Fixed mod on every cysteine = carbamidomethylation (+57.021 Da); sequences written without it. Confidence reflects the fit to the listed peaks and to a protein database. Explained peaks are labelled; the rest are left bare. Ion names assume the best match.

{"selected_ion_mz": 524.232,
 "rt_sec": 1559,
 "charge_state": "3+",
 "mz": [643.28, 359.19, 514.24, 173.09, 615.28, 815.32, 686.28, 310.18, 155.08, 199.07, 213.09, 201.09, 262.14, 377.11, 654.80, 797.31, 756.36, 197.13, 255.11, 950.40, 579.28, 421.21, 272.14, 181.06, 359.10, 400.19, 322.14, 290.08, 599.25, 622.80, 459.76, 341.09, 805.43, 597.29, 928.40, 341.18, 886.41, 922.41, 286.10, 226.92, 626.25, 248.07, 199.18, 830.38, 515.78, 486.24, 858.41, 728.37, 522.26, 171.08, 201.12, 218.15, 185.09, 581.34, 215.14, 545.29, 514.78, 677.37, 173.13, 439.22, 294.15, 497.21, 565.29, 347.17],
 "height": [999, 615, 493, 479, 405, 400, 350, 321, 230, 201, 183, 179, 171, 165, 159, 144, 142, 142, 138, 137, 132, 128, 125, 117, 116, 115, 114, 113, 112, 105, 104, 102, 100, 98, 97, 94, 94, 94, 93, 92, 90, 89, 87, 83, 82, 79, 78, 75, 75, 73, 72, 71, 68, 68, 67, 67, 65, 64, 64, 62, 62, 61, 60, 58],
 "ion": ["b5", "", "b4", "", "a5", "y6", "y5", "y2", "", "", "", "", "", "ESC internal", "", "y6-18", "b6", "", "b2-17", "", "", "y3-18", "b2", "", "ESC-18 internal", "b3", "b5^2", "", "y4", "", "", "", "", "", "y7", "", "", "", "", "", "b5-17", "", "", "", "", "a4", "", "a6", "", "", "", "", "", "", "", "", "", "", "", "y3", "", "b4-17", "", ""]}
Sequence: DRQNELESCQ(+0.98)YK, probability 99%
Modified residues: deamidation on Q10
Backbone bonds with an ion: 9 of 11
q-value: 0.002
Measured neutral mass: 1569.674 Da

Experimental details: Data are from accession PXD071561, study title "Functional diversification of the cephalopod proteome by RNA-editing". The biological source of the sample is Doryteuthis pealeii. For digestion, trypsin was used. Mass spectrometer: Orbitrap Exploris 480. Fragmentation method: HCD.